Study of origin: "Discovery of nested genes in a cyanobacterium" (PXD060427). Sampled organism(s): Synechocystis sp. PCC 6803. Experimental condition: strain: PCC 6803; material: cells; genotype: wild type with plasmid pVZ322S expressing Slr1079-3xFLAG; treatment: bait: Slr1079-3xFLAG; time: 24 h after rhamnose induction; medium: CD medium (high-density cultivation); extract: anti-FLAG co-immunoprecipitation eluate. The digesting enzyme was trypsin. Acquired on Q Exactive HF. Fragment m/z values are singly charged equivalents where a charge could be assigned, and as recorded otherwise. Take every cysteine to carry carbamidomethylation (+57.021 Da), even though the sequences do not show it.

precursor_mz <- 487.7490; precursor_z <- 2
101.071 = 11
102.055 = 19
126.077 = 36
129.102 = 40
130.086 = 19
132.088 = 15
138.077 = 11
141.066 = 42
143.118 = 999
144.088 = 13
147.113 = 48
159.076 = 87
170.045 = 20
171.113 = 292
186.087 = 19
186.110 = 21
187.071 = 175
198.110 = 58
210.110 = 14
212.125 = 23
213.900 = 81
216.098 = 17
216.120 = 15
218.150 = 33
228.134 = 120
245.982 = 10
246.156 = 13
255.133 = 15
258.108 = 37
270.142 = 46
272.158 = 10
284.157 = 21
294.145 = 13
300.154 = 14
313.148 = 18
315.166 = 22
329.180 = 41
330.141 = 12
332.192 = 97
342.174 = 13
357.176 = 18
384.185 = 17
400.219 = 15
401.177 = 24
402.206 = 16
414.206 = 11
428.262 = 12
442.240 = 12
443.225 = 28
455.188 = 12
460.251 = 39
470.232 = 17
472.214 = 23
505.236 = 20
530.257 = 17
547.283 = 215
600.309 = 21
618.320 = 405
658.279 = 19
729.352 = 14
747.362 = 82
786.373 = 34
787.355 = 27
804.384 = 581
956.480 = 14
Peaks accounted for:
m/z 147.113: y1
m/z 218.150: y2
m/z 332.192: y3
m/z 460.251: y4
m/z 547.283: y5
m/z 618.320: y6
m/z 747.362: y7
m/z 804.384: y8
m/z 171.113: b2
m/z 228.134: b3
m/z 357.176: b4
m/z 129.102: y1-H2O
m/z 130.086: y1-NH3
m/z 315.166: y3-NH3
m/z 442.240: y4-H2O
m/z 443.225: y4-NH3
m/z 530.257: y5-NH3
m/z 600.309: y6-H2O
m/z 729.352: y7-H2O
m/z 786.373: y8-H2O
m/z 787.355: y8-NH3
m/z 143.118: a2
m/z 329.180: a4
m/z 141.066: int(AS-H2O)
m/z 159.076: int(AS)
m/z 186.087: int(NA)
m/z 187.071: int(GE)
m/z 216.098: int(SQ)
m/z 258.108: int(GEA)
m/z 300.154: int(LGE)
m/z 330.141: int(SQN)
m/z 401.177: int(ASQN)
m/z 101.071: immonium Q
m/z 102.055: immonium E
Rank 1: GLGEASQNAK
Certainty: secure
Modifications: none; Monoisotopic mass: 973.4829 Da; Intensity explained: 85%; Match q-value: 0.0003; Protein match: Large ribosomal subunit protein uL5 (rplE, P73308); Residues: 40-49